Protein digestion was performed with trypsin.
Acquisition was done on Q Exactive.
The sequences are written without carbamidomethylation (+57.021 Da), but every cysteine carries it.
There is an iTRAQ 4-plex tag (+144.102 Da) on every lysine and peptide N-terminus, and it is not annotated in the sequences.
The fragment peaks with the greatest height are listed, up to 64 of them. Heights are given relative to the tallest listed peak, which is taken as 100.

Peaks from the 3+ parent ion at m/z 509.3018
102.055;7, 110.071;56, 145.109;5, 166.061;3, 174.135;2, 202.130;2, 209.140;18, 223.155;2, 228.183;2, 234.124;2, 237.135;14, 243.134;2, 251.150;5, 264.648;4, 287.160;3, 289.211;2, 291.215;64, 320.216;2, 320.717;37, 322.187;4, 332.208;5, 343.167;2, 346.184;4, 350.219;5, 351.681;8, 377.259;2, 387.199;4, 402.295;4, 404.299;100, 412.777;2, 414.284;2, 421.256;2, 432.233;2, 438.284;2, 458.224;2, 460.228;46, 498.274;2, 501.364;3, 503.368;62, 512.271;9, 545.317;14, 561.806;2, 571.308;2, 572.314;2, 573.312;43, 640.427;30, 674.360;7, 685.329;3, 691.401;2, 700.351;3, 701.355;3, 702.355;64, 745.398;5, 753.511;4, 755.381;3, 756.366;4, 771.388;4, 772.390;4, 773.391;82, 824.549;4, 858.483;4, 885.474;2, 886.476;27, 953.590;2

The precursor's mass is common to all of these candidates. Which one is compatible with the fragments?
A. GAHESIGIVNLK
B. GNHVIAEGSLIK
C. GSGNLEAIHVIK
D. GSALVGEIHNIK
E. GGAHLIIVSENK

C, i.e. GSGNLEAIHVIK. Matched b and y ions by option: 4 for A, 4 for B, 19 for C, 4 for D and 3 for E.

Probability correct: 99%
Annotation: 404.30 (y2), 773.39 (b7), 291.22 (y1), 702.36 (b6), 503.37 (y3), 110.07 (immonium H), 460.23 (b4), 573.31 (b5), 320.72 (y4^2), 640.43 (y4), 886.48 (b8), 209.14 (int(HV-28)), 237.14 (int(HV)), 545.32 (a5), 512.27 (b9^2), 102.06 (immonium E), 674.36 (a6), 350.22 (int(IHV)), 745.40 (a7), 145.11 (intact tag), 251.15 (int(IH)), 753.51 (y5), 756.37 (b7-17), 322.19 (int(AIH)), 858.48 (a8), 824.55 (y6), 346.18 (b3), 685.33 (b6-17), 755.38 (b7-18), 412.78 (y6^2), 432.23 (a4), 421.26 (int(AIHV)), 561.81 (b10^2), 202.13 (b1), 243.13 (int(LE)), 953.59 (y7), 377.26 (y5^2), 223.16 (int(IH-28)), 174.14 (a1)